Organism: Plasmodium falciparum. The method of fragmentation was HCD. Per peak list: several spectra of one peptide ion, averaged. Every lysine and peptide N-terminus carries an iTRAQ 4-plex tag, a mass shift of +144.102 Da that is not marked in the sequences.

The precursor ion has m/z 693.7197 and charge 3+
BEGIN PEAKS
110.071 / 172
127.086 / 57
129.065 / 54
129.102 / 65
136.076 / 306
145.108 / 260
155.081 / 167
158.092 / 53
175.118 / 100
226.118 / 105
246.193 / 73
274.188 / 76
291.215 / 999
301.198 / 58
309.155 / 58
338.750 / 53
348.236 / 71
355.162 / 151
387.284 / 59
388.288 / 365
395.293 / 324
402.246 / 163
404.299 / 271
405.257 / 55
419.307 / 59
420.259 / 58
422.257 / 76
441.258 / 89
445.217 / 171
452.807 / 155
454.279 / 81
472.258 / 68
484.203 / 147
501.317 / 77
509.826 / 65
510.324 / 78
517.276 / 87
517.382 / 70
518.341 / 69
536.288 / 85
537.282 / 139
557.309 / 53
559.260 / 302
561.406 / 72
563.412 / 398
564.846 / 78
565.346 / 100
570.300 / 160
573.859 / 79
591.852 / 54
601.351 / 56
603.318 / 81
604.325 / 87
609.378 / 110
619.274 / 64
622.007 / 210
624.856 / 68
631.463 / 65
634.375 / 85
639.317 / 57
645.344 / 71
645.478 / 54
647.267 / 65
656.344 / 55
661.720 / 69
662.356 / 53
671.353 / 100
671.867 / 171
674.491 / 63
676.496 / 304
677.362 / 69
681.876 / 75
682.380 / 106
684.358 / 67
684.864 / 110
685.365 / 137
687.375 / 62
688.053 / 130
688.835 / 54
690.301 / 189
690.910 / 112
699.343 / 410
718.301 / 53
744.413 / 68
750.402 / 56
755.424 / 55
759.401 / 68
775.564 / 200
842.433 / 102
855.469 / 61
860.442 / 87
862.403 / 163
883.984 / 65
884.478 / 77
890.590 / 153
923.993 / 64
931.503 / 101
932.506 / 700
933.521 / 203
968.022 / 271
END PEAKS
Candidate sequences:
* APGAEEYAQQDVLKK - firm
PTMs: only the fixed ones
Formula: C84[13C]9H151N22[15N]3O28
Bond coverage: 14 of 14
Order taken from the database: none
Peak assignments: int. PG-28 127.086, int. GA 129.065, imm(Y) 136.076, whole tag 145.108, int. PG 155.081, int. PGA 226.118, y1-17 274.188, y1 291.215, y3^2 338.750, int. PGAE 355.162, y4^2 388.288, b4 441.258, int. PGAEE 484.203, y6-17^2 501.317, y6^2 509.826, y6^2 M+1 510.324, y2 563.412, y7-17^2 565.346, b5 570.300, y7^2 573.859, y8^2 609.378, y14^3 622.007, int. PGAEEY 647.267, a6 671.353, y3 676.496, y9^2 690.910, b6 699.343, y10^2 755.424, y4 775.564, y12^2 855.469, b7 862.403, y13^2 883.984, y13^2 M+1 884.478, y5 890.590, y14-17^2 923.993, y14^2 932.506